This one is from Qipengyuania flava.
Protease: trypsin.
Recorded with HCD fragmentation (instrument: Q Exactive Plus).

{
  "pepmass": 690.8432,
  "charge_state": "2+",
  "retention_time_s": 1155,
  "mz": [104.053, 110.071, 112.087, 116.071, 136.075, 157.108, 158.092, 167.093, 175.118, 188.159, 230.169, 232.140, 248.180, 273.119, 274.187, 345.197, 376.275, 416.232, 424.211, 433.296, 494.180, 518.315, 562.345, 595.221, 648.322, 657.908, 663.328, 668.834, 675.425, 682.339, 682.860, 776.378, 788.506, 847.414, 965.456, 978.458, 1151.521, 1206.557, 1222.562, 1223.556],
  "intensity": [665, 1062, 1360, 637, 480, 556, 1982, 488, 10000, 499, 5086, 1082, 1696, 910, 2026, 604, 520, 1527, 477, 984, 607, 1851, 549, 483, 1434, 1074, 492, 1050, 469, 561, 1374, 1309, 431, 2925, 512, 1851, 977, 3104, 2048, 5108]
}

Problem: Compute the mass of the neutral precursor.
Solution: Multiplying (m/z − 1.00728) by 2 gives a neutral mass of 1379.672 Da.

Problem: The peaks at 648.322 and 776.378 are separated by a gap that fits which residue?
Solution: gap=128.056; residue=glutamine (Q); residue mass=128.059

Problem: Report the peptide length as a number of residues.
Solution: Residue count: 10.

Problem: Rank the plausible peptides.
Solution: [+229.1629]-GETMQAMLDR
Reliability: confident

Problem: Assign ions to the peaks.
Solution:
* 175.118 = y1
* 965.456 = y8
* 416.232 = b2
* 648.322 = b4
* 776.378 = b5
* 847.414 = b6
* 978.458 = b7
* 1206.557 = b9
* 157.108 = y1-18
* 158.092 = y1-17
* 273.119 = y2-17
* 682.339 = parent-17^2
* 104.053 = imm(M)
* 112.087 = imm(R-17)
* 230.169 = whole tag

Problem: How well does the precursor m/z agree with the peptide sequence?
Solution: -1.6 ppm, based on a calculated m/z of 690.8443.

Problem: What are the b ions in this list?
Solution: b2, b4, b5, b6, b7 and b9.

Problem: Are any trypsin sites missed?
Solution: There are none.

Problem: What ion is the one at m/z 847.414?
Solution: That's b6 at m/z 847.414, in other words the first 6 residues (GETMQA), charge 1+.